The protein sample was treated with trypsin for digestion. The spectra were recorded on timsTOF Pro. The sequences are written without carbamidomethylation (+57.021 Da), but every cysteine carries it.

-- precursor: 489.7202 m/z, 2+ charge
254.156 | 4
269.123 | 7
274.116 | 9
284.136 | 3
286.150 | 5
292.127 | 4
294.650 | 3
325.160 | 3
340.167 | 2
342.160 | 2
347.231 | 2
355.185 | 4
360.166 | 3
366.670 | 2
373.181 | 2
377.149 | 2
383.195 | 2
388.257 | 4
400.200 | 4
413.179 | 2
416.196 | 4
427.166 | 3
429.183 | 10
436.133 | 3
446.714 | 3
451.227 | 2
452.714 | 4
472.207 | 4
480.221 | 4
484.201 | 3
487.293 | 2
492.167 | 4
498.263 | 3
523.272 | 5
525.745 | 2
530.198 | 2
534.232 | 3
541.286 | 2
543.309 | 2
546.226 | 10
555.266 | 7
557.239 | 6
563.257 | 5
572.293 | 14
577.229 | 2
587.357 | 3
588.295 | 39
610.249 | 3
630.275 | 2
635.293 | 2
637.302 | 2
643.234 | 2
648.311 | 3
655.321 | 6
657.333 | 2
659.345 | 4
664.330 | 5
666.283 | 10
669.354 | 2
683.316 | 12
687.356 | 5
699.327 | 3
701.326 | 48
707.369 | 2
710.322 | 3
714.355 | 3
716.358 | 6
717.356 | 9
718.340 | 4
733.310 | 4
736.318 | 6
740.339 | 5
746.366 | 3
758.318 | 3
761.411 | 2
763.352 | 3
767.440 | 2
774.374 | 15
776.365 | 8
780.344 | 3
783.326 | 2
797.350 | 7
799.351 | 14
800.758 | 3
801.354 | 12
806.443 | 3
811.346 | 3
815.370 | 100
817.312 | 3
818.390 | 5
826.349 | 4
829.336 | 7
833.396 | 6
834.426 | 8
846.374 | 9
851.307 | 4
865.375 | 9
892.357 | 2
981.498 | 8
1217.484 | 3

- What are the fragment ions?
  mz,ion
342.160,y6-H2O^2+
416.196,y4
546.226,b4-NH3
555.266,y5-NH3
563.257,b4
572.293,y5
683.316,y6-H2O
701.326,y6
797.350,y7-H2O
815.370,y7
818.390,a6
846.374,b6

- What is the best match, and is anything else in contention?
  YNERPWGG, 99%

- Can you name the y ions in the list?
  y4, y5, y6 and y7.

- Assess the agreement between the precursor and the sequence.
  We calculate m/z 489.7250, so the error is -9.9 ppm.

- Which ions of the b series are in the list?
  b4 and b6.

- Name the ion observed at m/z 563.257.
  Ion: b4. m/z: 563.257. Corresponds to the first 4 residues (YNER), charge 1+.